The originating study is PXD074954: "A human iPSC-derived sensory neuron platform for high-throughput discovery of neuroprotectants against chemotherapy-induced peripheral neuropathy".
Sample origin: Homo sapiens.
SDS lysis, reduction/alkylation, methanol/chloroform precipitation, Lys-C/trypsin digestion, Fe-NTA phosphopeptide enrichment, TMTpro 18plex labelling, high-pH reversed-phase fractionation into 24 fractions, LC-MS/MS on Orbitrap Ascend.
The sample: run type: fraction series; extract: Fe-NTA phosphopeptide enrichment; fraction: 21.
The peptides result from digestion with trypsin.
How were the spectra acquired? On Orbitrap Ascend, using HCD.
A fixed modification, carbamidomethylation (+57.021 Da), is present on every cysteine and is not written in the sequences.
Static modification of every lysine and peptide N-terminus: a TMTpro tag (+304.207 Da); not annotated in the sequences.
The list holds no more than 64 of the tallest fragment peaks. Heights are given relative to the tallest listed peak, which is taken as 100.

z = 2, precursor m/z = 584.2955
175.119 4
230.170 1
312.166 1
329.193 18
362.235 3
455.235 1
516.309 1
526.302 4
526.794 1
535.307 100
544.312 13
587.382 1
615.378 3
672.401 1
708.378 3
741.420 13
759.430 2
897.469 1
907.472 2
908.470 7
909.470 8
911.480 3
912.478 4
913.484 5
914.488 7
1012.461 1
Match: GPGVGS[Phospho]PGR - near certain, 99%
Formula: C40[13C]7H80N13[15N]2O17P
Precursor mass error: -0.5 ppm
Backbone bonds with an ion: 6 of 8
Protein match: Rho guanine nucleotide exchange factor 25 (ARHGEF25, Q86VW2)
Location: 496-504
Taxon: Homo sapiens
Precursor neutral mass: 1166.576 Da
What each peak is:
175.119 y1
312.166 y3-NH3
329.193 y3
362.235 b1
455.235 y5-H3PO4
516.309 b3
535.307 precursor-H3PO4 2+
587.382 a4
615.378 b4
672.401 b5
708.378 y8-H3PO4
741.420 b6-H3PO4